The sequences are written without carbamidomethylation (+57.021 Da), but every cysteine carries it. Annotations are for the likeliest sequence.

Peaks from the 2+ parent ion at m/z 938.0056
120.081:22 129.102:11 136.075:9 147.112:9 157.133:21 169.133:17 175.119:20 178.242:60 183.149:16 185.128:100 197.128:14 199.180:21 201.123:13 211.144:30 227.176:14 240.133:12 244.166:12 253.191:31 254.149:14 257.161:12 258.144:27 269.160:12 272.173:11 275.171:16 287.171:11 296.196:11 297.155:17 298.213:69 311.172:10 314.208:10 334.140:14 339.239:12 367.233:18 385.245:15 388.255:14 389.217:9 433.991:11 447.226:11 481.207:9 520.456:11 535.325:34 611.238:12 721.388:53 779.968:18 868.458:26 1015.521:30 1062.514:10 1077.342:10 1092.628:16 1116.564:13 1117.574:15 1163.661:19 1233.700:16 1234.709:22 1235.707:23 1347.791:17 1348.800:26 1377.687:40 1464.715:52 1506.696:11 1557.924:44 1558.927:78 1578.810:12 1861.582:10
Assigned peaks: 120.081: immonium F, 129.102: y1-H2O, 147.112: y1, 157.133: a2, 185.128: b2, 257.161: y2-H2O, 258.144: y2-NH3, 275.171: y2, 296.196: int ILS-H2O, 298.213: b3, 314.208: int ILS, 334.140: int FGE, 385.245: int AILS, 388.255: y3, 389.217: int FLQ, 447.226: int GEFL, 481.207: int FFGE, 535.325: y4, 721.388: y6, 868.458: y7, 1015.521: y8, 1116.564: y9, 1117.574: y9 isotope, 1377.687: y12, 1464.715: y13
Top candidate: IAILSGGFTFFGEFLQK - 99%
PTMs: none
Share of listed intensity explained: 46%
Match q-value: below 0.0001
Stretches of unproven order: I1-A2, G6-F8, G12-E13

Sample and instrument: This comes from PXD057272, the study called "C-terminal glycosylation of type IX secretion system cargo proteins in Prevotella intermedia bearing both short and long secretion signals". Origin (species): Prevotella intermedia ATCC 25611 = DSM 20706. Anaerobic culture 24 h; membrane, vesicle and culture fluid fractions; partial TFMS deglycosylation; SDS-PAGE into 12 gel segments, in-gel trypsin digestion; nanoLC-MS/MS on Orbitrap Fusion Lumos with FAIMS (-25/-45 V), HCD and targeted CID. Sample details: strain: ATCC 25611; medium: brain-heart infusion and tryptic soy broth with hemin, vitamin K and cysteine; time: 24 h growth. Proteins were digested with trypsin. Data were collected on Orbitrap Fusion Lumos.